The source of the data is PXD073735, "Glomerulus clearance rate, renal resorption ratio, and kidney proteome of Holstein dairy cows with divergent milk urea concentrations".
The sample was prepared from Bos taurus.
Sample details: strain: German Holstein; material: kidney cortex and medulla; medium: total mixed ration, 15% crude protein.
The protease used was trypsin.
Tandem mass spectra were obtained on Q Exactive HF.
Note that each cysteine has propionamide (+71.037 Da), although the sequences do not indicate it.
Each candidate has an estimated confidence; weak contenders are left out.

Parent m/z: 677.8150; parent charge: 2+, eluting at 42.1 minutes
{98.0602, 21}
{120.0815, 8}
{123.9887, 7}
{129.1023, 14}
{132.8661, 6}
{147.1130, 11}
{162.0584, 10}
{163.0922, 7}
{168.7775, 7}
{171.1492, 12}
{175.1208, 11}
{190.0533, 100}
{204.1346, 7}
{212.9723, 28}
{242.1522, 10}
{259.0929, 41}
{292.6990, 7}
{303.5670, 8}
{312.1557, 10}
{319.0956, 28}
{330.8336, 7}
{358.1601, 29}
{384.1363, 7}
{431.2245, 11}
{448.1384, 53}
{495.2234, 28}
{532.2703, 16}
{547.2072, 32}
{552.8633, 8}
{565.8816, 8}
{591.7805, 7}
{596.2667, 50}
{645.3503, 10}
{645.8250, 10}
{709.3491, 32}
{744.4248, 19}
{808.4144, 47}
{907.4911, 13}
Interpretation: [Acetyl]-M[Oxidation]EEVVITGM[Oxidation]SGK [secure, 99%]
Mods: acetylation on the N-terminus, oxidation on M1 and oxidation on M9 | Chemical formula: C55H95N13O22S2 | Monoisotopic mass: 1353.6156 Da | Matched intensity: 67% | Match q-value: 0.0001 | Protein: Fatty acid synthase (FASN, Q71SP7) | Protein positions: 1-12 | Precursor neutral mass: 1353.615 Da | Order not fixed by the main ion series: G8-S10
Explained peaks:
129.1023	y1-H2O
147.1130	y1
162.0584	a1
190.0533	b1
204.1346	y2
259.0929	EE internal
319.0956	b2
358.1601	EEV internal
431.2245	y5-CH4SO
448.1384	b3
495.2234	y5
532.2703	y6-CH4SO
547.2072	b4
596.2667	y6
709.3491	y7
744.4248	y8-CH4SO
907.4911	y9